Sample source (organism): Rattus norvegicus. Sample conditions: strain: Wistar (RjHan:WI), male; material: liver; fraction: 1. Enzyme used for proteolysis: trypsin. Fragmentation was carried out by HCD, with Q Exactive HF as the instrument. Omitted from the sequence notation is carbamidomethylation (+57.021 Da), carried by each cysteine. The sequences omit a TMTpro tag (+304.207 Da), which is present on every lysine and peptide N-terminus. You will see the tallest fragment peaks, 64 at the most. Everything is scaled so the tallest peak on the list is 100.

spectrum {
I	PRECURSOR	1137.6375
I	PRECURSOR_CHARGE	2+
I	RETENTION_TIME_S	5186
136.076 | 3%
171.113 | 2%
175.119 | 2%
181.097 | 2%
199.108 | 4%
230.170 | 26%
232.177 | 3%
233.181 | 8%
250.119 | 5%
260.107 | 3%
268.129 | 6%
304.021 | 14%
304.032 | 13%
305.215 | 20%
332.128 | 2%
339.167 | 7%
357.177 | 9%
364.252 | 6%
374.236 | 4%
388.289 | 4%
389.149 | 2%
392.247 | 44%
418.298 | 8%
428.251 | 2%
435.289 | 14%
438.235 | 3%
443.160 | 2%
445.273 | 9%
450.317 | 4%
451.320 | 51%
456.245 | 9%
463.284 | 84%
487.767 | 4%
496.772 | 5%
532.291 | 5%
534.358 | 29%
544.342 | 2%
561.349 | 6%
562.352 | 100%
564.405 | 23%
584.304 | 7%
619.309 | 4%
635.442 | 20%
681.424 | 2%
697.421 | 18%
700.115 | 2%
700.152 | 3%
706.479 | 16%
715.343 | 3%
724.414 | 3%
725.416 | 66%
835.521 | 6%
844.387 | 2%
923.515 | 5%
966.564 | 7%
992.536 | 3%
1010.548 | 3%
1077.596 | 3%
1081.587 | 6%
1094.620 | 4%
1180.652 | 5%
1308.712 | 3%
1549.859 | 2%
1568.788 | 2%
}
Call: SAVYPTSAVQMEAALK
Probability correct: 0.99
Molecular formula: C89[13C]14H170N20[15N]4O30S | Backbone bonds with an ion: 14 of 15 | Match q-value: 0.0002 | Protein match: Mitochondrial peptide methionine sulfoxide reductase (Msra, Q923M1) | Protein positions: 157-172 | Measured neutral mass: 2273.260 Da | Order not shown by the fragments: P5-T6
Identified fragments: 136.076 (Y immonium); 171.113 (AV internal); 181.097 (PT-H2O internal); 199.108 (PT internal); 260.107 (QM internal); 305.215 (tag ion); 332.128 (MEA internal); 357.177 (PTSA internal); 364.252 (a1); 389.149 (QME internal); 392.247 (b1); 435.289 (a2); 445.273 (b2-H2O); 451.320 (y1); 456.245 (PTSAV internal); 463.284 (b2); 534.358 (a3); 544.342 (b3-H2O); 562.352 (b3); 564.405 (y2); 584.304 (PTSAVQ internal); 635.442 (y3); 697.421 (a4); 706.479 (y4); 725.416 (b4); 835.521 (y5); 923.515 (b6); 966.564 (y6); 992.536 (b7-H2O); 1010.548 (b7); 1077.596 (y7-NH3); 1081.587 (b8); 1094.620 (y7); 1180.652 (b9); 1308.712 (b10); 1549.859 (y12); 1568.788 (b12)